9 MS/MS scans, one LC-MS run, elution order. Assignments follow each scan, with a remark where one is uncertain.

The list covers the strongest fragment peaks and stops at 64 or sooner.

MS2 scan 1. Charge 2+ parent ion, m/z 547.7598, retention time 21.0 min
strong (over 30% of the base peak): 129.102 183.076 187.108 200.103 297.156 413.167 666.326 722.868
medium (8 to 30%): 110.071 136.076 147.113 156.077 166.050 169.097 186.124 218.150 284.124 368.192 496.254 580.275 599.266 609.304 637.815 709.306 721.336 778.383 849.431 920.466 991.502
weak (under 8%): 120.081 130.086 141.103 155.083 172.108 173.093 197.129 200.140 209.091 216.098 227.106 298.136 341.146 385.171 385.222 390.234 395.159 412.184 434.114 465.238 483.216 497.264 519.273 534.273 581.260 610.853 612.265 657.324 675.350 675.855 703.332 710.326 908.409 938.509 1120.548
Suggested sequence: AQPAQPADEPA
Confidence: 0.90
Monoisotopic mass: 1093.5040 Da
Error: +1.0 ppm
Bonds covered: 5 of 10
Source protein: Proteasome subunit alpha type-1 (PSMA1, P25786)
Protein's organism: Homo sapiens
Matched peaks: 169.097: y2-H2O, 172.108: a2, 183.076: b2-NH3, 187.108: y2, 200.103: b2, 284.124: PAD internal, 297.156: b3, 298.136: y3-H2O, 368.192: b4, 412.184: QPAD internal, 413.167: y4-H2O, 496.254: b5, 580.275: PAQPAD internal, 581.260: y6-H2O, 599.266: y6, 709.306: y7-H2O, 908.409: b9
Probably co-isolated: AQLGGPEAAKSDETAAK, charge 3, m/z 548.61; its peaks: 147.113: y1, 218.150: y2, 390.234: y4, 721.336: y7, 849.431: y8, 920.466: y9, 991.502: y10, 1120.548: y11

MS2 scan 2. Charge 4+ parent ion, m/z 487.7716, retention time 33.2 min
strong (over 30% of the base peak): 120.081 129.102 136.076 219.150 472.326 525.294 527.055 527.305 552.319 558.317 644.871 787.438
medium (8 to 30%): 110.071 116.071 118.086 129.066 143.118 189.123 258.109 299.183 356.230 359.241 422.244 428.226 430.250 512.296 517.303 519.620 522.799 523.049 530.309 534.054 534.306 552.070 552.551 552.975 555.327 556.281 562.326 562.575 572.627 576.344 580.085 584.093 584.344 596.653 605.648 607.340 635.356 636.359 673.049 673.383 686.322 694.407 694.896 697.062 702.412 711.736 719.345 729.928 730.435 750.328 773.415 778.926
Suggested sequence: GAFVDAVHKHSRLLRQN
Confidence: 0.98
Monoisotopic mass: 1947.0551 Da
Error: +1.1 ppm
Bonds covered: 9 of 16
Source protein: Uroporphyrinogen decarboxylase (UROD, P06132)
Protein's organism: Homo sapiens
Matched peaks: 110.071: imm. H, 120.081: imm. F, 129.066: b2, 430.250: y10^3, 512.296: y8^2, 525.294: y13^3, 530.309: y4, 558.317: y14^3, 576.344: y9^2, 607.340: y15^3, 636.359: y10-NH3^2, 644.871: y10^2, 694.407: y11^2, 729.928: y12^2, 730.435: y12^2+i, 778.926: y13-NH3^2, 787.438: y13^2

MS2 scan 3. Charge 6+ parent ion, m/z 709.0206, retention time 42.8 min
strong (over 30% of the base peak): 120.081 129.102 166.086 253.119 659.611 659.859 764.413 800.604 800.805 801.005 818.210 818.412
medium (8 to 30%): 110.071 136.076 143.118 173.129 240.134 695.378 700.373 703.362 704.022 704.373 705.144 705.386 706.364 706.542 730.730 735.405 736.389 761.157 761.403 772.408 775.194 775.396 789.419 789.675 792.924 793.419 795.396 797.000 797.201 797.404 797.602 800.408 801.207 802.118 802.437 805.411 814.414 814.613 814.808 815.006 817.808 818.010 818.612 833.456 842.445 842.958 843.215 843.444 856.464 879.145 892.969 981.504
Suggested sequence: unassigned

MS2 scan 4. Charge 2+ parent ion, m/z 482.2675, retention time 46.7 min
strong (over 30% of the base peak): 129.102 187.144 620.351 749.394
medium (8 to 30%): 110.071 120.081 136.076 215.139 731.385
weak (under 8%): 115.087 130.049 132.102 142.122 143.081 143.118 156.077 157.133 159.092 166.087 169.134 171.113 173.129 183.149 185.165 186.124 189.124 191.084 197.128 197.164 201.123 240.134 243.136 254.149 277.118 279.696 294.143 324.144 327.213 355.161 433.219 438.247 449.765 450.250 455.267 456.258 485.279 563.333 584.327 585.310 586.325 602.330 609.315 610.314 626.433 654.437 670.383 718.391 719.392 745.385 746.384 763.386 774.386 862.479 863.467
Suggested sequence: TLEGIRQF
Confidence: 0.99
Monoisotopic mass: 962.5185 Da
Error: +2.0 ppm
Bonds covered: 7 of 7
Source protein: Eukaryotic initiation factor 4A-I (EIF4A1, P60842)
Protein's organism: Homo sapiens
Matched peaks: 120.081: imm. F, 143.118: GI-CO internal, 166.087: y1, 171.113: GI internal, 187.144: a2, 197.128: b2-H2O, 215.139: b2, 243.136: LE internal, 277.118: y2-NH3, 294.143: y2, 327.213: GIR internal, 433.219: y3-NH3, 450.250: y3, 456.258: EGIR internal, 563.333: y4, 620.351: y5, 670.383: b6, 731.385: y6-H2O, 749.394: y6, 862.479: y7

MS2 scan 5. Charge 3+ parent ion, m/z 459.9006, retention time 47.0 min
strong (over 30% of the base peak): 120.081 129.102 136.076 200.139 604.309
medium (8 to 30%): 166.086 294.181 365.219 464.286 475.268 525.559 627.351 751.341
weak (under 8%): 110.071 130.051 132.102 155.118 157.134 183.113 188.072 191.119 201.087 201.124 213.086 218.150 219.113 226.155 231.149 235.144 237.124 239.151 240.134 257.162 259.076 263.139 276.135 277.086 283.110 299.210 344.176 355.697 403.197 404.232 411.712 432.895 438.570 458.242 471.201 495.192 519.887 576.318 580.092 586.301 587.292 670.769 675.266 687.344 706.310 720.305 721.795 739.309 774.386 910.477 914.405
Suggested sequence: KQFAEM[Oxidation]YVAKF
Confidence: 0.90
Monoisotopic mass: 1376.6799 Da
Error: +0.1 ppm
Bonds covered: 9 of 10
Matched peaks: 120.081: b2-H2O^2, 136.076: imm. Y, 166.086: y1, 183.113: y3^2, 191.119: FA-CO internal, 200.139: AK internal, 201.087: AE internal, 219.113: FA internal, 235.144: YV-CO internal, 239.151: b2-H2O, 240.134: b2-NH3, 257.162: b2, 259.076: EM[Oxidation]-H2O internal, 263.139: YV internal, 276.135: QF internal, 277.086: EM[Oxidation] internal, 294.181: y2, 299.210: VAK internal, 365.219: y3, 404.232: b3, 438.570: parent-CH4SO^3, 458.242: b4-NH3, 464.286: y4, 475.268: b4, 495.192: FAEM[Oxidation] internal, 576.318: a5, 586.301: b5-H2O, 604.309: b5, 627.351: y5, 687.344: b6-CH4SO, 751.341: b6, 774.386: y6, 914.405: b7

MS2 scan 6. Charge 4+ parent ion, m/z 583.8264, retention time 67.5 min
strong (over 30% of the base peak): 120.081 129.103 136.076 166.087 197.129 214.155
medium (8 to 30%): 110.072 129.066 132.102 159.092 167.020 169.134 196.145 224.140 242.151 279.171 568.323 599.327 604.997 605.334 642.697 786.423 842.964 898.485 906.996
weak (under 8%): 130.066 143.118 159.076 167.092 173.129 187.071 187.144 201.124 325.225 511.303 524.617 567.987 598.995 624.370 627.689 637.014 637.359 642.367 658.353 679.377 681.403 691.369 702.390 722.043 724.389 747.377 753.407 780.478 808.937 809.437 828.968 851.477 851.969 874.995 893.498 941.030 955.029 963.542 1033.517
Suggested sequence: GKGIFYNIKNFVRFQLSTSI
Confidence: 0.75
Matched peaks: 120.081: imm. F, 132.102: y1, 136.076: imm. Y, 201.124: y2-H2O, 511.303: b9^2, 568.323: b10^2, 599.327: y10^2, 604.997: b15^3, 605.334: b15^3+i, 642.697: b16^3, 842.964: b14^2, 893.498: b8, 898.485: b15-NH3^2, 906.996: b15^2, 955.029: b16-NH3^2, 963.542: b16^2

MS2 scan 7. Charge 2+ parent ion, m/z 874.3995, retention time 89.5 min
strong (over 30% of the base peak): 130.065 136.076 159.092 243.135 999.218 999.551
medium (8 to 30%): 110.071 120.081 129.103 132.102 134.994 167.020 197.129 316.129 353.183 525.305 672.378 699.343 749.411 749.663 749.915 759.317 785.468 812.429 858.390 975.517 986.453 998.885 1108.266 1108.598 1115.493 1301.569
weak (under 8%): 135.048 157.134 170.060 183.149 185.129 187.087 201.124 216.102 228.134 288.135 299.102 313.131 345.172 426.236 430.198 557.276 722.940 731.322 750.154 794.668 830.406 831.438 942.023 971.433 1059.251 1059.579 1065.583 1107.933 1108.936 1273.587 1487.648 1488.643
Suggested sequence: GSWYQHVQEWWEL
Confidence: 0.95
Monoisotopic mass: 1746.7791 Da
Error: +3.1 ppm
Bonds covered: 7 of 12
Matched peaks: 110.071: imm. H, 132.102: y1, 136.076: imm. Y, 159.092: imm. W, 243.135: y2-H2O, 313.131: b3-H2O, 731.322: a6, 759.317: b6, 858.390: b7, 986.453: b8, 1115.493: b9, 1301.569: b10, 1487.648: b11, 1488.643: b11+i

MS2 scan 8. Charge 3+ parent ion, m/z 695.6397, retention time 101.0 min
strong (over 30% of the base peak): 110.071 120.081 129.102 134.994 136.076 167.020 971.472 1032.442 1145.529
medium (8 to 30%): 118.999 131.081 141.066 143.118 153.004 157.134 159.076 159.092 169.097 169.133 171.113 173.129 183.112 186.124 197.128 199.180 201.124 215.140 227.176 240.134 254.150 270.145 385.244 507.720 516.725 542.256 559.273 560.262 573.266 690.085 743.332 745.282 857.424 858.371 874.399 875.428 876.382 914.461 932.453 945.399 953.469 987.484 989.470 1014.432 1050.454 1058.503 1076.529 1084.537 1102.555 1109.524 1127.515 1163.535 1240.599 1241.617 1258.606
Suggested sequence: GTWGPSGSSQSLYEICVCPD-[Amidated]
Confidence: 0.45
Matched peaks: 131.081: a2, 136.076: imm. Y, 141.066: b2-H2O, 159.076: b2, 159.092: imm. W, 945.399: b10, 1014.432: b11-H2O, 1032.442: b11, 1127.515: b12-H2O, 1145.529: b12

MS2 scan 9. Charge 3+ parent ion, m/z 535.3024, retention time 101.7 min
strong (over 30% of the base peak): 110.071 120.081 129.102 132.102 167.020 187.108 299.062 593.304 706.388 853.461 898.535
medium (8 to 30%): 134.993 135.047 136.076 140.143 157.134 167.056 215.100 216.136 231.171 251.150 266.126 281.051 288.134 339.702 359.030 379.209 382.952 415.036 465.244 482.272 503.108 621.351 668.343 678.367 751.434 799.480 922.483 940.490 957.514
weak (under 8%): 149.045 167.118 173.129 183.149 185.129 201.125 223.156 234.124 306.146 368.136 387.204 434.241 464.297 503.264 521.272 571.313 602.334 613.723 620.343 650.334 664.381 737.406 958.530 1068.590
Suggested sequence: DVLHQIFSKFGTVL
Confidence: 0.90
Monoisotopic mass: 1602.8770 Da
Error: +5.2 ppm
Bonds covered: 9 of 13
Source protein: Polypyrimidine tract-binding protein 1 (PTBP1, P26599)
Protein's organism: Homo sapiens
Matched peaks: 110.071: imm. H, 120.081: imm. F, 132.102: y1, 173.129: TV-CO internal, 187.108: a2, 201.125: TV internal, 215.100: b2, 216.136: SK internal, 223.156: LH-CO internal, 231.171: y2, 251.150: LH internal, 266.126: HQ internal, 288.134: FGT-H2O internal, 306.146: FGT internal, 379.209: LHQ internal, 434.241: KFGT internal, 465.244: b4, 593.304: b5, 706.388: b6, 751.434: y7, 853.461: b7, 922.483: b8-H2O, 940.490: b8, 1068.590: b9

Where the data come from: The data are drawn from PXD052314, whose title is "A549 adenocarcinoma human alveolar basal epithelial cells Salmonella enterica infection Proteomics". Species listed for the study: Escherichia coli and Homo sapiens. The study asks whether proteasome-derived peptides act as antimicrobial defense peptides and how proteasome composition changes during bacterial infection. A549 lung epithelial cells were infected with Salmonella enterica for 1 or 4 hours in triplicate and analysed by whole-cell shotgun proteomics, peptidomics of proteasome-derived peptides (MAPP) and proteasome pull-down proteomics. A549 cells infected with Salmonella enterica; MAPP proteasome-peptide isolation, proteasome pull-down and whole-cell extract; trypsin digestion for shotgun; label-free LC-MS/MS on Orbitrap Exploris 480. Sample details: strain: A549; material: cells. Protease treatment was omitted before the peptides were measured. Instrument = Orbitrap Exploris 480; fragmentation = HCD.